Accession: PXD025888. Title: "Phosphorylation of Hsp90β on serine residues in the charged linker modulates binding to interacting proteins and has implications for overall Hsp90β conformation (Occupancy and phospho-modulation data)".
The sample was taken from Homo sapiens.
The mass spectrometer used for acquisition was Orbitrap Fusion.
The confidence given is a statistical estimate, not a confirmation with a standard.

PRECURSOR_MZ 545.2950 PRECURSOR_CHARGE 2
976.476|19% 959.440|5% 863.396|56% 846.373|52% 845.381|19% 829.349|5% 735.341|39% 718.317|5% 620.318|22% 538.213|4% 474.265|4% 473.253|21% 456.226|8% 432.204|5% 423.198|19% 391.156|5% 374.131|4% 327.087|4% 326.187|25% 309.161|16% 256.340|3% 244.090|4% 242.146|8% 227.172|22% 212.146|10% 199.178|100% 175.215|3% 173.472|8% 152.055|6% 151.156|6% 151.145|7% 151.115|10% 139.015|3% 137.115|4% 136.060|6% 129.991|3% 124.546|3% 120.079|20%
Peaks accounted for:
212.146,y2 +GK[+8.0142]
326.187,y3 +N
473.253,y4 +F
620.318,y5 +F
735.341,y6 +D
863.396,y7 +Q
432.204,y7++
976.476,y8 +L
227.172,b2 +LL
137.115,y1-H2O
309.161,y3-NH3
456.226,y4-NH3
718.317,y6-NH3
846.373,y7-NH3
423.198,y7-H2O++
199.178,a2
242.146,LQ internal
244.090,QD internal
391.156,QDF internal
120.079,imm F
Best candidate: LLQDFFNGK[+8.0142]
Match confidence: 0.99
Chemical formula: C45[13C]6H76N10[15N]2O14
Bonds covered: 7 of 8
Neutral mass: 1088.575 Da